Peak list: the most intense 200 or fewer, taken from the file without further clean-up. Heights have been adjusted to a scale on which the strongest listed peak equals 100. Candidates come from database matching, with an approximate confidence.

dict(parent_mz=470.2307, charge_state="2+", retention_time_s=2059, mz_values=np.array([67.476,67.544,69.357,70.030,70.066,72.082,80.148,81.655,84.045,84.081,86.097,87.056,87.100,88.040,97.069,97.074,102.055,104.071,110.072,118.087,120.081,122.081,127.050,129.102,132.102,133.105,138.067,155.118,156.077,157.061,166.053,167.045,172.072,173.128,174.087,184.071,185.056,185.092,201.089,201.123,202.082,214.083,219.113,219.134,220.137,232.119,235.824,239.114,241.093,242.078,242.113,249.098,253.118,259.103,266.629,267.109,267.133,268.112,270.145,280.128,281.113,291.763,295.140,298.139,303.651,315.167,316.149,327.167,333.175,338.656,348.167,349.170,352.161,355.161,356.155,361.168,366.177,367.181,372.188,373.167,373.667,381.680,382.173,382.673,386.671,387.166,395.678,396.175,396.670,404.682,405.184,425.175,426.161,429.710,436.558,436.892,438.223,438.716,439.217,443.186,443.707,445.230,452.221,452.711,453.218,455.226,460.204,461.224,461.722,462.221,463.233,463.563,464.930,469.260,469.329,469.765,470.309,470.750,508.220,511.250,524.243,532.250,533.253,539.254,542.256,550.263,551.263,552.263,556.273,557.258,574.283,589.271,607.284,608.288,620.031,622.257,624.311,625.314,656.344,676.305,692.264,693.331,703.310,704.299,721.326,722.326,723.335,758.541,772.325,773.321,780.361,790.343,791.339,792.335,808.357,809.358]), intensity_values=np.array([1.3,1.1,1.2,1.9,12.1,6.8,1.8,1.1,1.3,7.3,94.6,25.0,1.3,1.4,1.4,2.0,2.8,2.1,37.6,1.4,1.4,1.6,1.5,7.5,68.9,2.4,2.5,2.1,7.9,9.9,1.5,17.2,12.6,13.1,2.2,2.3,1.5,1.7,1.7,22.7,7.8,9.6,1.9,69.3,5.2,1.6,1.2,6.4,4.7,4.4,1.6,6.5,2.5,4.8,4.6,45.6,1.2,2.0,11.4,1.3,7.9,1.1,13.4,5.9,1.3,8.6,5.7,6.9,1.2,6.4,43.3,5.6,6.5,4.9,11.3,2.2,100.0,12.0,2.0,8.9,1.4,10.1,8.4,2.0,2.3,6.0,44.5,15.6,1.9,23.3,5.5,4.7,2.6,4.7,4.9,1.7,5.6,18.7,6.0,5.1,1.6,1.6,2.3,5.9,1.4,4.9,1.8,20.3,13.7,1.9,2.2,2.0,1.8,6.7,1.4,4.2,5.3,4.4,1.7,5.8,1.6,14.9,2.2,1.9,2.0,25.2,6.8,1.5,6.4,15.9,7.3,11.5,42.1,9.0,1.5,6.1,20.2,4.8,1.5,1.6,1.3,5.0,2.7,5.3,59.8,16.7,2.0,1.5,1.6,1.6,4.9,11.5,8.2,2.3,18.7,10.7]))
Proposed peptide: HEVPSGNSL
Probability correct: 99%
Runners-up: none
Modified residues: none; Monoisotopic mass: 938.4458 Da; Error: +1.2 ppm; Bond coverage: 7 of 8; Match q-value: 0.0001; Protein: SH3 domain-containing kinase-binding protein 1 (SH3KBP1, Q96B97); Taxon: Homo sapiens; Neutral mass: 938.447 Da
Peak annotations:
70.07  imm(P)
72.08  imm(V)
84.05  imm(E-H2O)
86.10  imm(L/I)
87.06  imm(N)
87.10  imm(L/I) 13C
102.06  imm(E)
110.07  imm(H)
132.10  y1
133.11  y1 13C
172.07  internal-GN
174.09  internal-NS-CO
184.07  internal-NS-H2O
185.09  internal-PS
201.12  y2-H2O
202.08  internal-NS
219.13  y2
220.14  y2 13C
232.12  b4++
239.11  a2
241.09  internal-SGN-H2O
242.11  internal-PSG
249.10  b2-H2O
259.10  internal-SGN
266.63  b5-H2O++
267.11  b2
267.13  b5-H2O++ 13C
268.11  b2 13C
295.14  b6-H2O++
315.17  y3-H2O
316.15  y3-NH3
333.18  y3
348.17  b3-H2O
349.17  b3-H2O 13C
352.16  b7-H2O++
356.16  internal-PSGN
361.17  b7++
366.18  b3
367.18  b3 13C
372.19  y4-H2O
395.68  b8-H2O++
404.68  b8++
405.18  b8++ 13C
443.19  internal-PSGNS
460.20  y5-NH3
461.22  p-H2O++
461.72  p-H2O++ 13C
462.22  p-H2O++ 13C2
463.23  b4
532.25  b5-H2O
533.25  b5-H2O 13C
550.26  b5
551.26  b5 13C
552.26  b5 13C2
556.27  y6-H2O
557.26  y6-NH3
574.28  y6
589.27  b6-H2O
607.28  b6
608.29  b6 13C
693.33  a7
703.31  b7-H2O
704.30  b7-NH3
721.33  b7
722.33  b7 13C
723.34  b7 13C2
780.36  a8
790.34  b8-H2O
791.34  b8-H2O 13C
808.36  b8
809.36  b8 13C

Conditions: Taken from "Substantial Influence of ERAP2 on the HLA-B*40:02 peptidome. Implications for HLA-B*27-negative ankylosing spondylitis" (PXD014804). This one is from Homo sapiens. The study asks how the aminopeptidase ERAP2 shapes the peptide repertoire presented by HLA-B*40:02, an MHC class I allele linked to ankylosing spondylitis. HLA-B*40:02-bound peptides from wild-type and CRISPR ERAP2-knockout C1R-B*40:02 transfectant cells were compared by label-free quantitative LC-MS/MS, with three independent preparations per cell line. The sample: strain: HMy2.C1R transfected with HLA-B*40:02; material: B lymphoblastoid cells; extract: HLA class I-bound peptides (W6/32 immunoaffinity, acid elution). No protease was added before measurement. The measurements used Q Exactive as the mass spectrometer and HCD for fragmentation.